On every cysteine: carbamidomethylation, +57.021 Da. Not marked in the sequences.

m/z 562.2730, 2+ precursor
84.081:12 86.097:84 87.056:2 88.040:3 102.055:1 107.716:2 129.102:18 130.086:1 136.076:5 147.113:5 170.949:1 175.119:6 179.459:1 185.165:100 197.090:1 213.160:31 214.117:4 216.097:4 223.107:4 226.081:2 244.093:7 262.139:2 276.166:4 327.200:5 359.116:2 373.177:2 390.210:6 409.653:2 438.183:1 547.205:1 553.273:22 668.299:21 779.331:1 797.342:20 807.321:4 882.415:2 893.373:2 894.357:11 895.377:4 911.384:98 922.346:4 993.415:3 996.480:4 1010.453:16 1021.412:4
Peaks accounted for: 175.119 is y1, 276.166 is y2, 390.210 is y3, 553.273 is y4, 668.299 is y5, 797.342 is y6, 911.384 is y7, 1010.453 is y8, 213.160 is b2, 327.200 is b3, 779.331 is y6-H2O, 893.373 is y7-H2O, 894.357 is y7-NH3, 185.165 is a2, 214.117 is internal-VN, 216.097 is internal-NT, 226.081 is internal-NE-H2O, 244.093 is internal-NE, 359.116 is internal-NED, 86.097 is Imm-L/I, 87.056 is Imm-N, 88.040 is Imm-D, 102.055 is Imm-E, 136.076 is Imm-Y
Proposed sequence: IVNEDYNTR
ID confidence: 0.99
Modifications: none; Formula: C47H74N14O18; Theoretical neutral mass: 1122.5306 Da; Cleavages seen: 8 of 8; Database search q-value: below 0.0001; Observed mass: 1122.531 Da

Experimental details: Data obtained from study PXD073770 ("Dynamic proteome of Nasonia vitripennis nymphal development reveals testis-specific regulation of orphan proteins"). Species: Nasonia vitripennis. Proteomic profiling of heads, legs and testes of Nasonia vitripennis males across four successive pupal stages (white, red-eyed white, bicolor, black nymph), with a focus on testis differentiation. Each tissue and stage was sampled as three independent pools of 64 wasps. Digestion of the proteins employed trypsin. Spectrometer: Q Exactive HF.